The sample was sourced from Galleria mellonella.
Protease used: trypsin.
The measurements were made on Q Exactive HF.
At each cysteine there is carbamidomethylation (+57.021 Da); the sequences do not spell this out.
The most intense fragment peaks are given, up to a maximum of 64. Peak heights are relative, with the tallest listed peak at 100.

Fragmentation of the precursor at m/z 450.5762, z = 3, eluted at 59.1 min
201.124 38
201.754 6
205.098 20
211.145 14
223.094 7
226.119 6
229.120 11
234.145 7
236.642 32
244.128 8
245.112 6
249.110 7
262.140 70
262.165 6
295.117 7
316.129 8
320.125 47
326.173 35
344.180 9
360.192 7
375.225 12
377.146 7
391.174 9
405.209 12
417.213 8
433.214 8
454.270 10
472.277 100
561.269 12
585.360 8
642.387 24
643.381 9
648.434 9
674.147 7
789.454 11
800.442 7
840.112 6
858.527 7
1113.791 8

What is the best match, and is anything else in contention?
GFDIQFGLPIDK
Match confidence: confident, 99%

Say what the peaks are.
201.124 = int DI-CO, 205.098 = b2, 211.145 = int LP, 229.120 = int DI, 236.642 = y4 2+, 244.128 = y2-H2O, 245.112 = y2-NH3, 262.140 = y2, 320.125 = b3, 326.173 = int PID, 375.225 = y3, 433.214 = b4, 454.270 = y4-H2O, 472.277 = y4, 561.269 = b5, 585.360 = y5, 642.387 = y6, 789.454 = y7

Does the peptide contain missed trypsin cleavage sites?
No, none.